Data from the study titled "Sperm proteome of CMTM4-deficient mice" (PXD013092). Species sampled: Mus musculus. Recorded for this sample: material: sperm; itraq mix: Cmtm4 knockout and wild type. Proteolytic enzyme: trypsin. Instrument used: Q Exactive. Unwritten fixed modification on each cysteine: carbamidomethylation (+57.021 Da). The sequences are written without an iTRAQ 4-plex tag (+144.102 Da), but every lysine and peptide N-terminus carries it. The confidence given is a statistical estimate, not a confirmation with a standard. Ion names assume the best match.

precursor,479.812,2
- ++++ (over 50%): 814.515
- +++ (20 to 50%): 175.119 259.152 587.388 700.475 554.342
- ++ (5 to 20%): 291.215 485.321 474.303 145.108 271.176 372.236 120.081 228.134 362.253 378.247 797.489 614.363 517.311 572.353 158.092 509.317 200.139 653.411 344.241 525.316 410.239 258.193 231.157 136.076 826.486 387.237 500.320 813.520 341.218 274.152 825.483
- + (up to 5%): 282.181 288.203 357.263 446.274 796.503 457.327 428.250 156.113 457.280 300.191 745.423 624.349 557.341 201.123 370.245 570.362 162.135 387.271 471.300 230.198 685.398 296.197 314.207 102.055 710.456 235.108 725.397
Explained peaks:
- y1 +R, 175.119
- y2 +L, 288.203
- y3 +V, 387.271
- y4 +S, 474.303
- y5 +L, 587.388
- y6 +I, 700.475
- b1 +N, 259.152
- b2 +I, 372.236
- b3 +L, 485.321
- b4 +S, 572.353
- y1-NH3, 158.092
- y2-NH3, 271.176
- y3-NH3, 370.245
- y4-NH3, 457.280
- y5-NH3, 570.362
- b4-H2O, 554.342
- b5-H2O, 653.411
- a1, 231.157
- a2, 344.241
- a3, 457.327
- prec-NH3^2+, 471.300
- internal-LS, 201.123
- internal-LSV-H2O, 282.181
- internal-ILS-H2O, 296.197
- internal-LSV, 300.191
- internal-ILS, 314.207
- cleaved tag, 145.108
Peptide: NILSVLR - 0.99
Mods: only the fixed ones | Chemical formula: C40[13C]3H79N12[15N]O11 | Cleavages seen: 6 of 6 | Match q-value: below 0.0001 | Measured neutral mass: 957.609 Da | Residues whose order the peaks leave open: none